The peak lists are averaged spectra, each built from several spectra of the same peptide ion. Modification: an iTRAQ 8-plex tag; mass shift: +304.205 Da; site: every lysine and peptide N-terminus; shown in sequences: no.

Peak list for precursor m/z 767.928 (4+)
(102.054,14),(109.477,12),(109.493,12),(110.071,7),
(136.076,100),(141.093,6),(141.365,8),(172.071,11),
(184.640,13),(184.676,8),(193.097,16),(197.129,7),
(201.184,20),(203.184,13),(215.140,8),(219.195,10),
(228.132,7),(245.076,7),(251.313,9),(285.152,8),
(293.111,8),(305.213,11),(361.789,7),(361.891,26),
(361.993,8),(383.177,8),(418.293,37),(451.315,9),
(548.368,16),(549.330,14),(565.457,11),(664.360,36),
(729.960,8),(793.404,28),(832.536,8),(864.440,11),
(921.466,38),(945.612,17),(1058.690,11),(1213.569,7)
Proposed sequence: LMDEAGYEIGNLDATLILQRPK
Confidence: 0.99
PTMs: only the fixed ones
Molecular formula: C122[13C]14H226N34[15N]2O41S
Calculated mass: 3067.6837 Da
Explained intensity: 68%
Bond coverage: 13 of 21
Taxon: Arabidopsis thaliana
Residues the ladder does not order: Y7-E8, I9-L12, D13-L16, Q19-R20
Peak assignments: 451.315 = y1 | 548.368 = y2 | 832.536 = y4 | 945.612 = y5 | 1058.690 = y6 | 729.960 = y10^2+ | 418.293 = b1 | 549.330 = b2 | 664.360 = b3 | 793.404 = b4 | 864.440 = b5 | 921.466 = b6 | 1213.569 = b8 | 172.071 = int GN | 197.129 = int TL-18 | 215.140 = int TL | 228.132 = int NL | 245.076 = int DE | 285.152 = int IGN | 293.111 = int YE | 102.054 = immonium E | 136.076 = immonium Y | 305.213 = tag ion

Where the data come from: The analysed material came from Arabidopsis thaliana. Fragmentation technique: HCD.